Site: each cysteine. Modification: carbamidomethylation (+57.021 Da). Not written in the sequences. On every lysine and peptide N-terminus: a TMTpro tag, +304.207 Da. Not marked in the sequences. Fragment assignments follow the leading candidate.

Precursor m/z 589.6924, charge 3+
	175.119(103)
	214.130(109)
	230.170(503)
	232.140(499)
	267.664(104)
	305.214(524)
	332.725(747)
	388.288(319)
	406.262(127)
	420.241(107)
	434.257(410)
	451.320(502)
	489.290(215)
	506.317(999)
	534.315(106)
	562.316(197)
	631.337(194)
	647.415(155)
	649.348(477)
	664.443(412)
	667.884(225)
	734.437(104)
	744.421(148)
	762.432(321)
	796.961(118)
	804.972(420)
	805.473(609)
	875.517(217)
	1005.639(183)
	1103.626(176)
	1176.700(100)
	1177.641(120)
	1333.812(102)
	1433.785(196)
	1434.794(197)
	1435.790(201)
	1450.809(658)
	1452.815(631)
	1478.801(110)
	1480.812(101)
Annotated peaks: 332.725 is y3²⁺, 305.214 is tag ion, 451.320 is y1, 649.348 is b4, 664.443 is y3, 434.257 is b1, 762.432 is b5, 875.517 is b6, 562.316 is b3, 631.337 is b4-H2O, 1005.639 is y6, 1103.626 is b8, 647.415 is y3-NH3, 744.421 is b5-H2O, 406.262 is a1, 534.315 is a3, 734.437 is a5, 1333.812 is y10
Best match: EGASILLDGRK
Probability: 99%
Modifications: only the fixed ones
Molecular formula: C65[13C]14H137N17[15N]4O23
Error: +0.4 ppm
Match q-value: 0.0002
Source protein: Methylmalonate-semialdehyde/malonate-semialdehyde dehydrogenase [acylating], mitochondrial (Aldh6a1, Q02253)
Observed mass: 1766.055 Da
Order not fixed by the main ion series: G2-A3, L7-D8, G9-R10

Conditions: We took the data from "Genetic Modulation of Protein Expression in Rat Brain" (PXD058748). The sample material stems from Rattus norvegicus. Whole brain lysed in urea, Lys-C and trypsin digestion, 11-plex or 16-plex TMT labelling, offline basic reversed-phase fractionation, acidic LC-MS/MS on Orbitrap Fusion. Sample conditions: material: whole brain. The digestion used trypsin. The peptide ions were fragmented by HCD; the mass spectrometer was Orbitrap Fusion.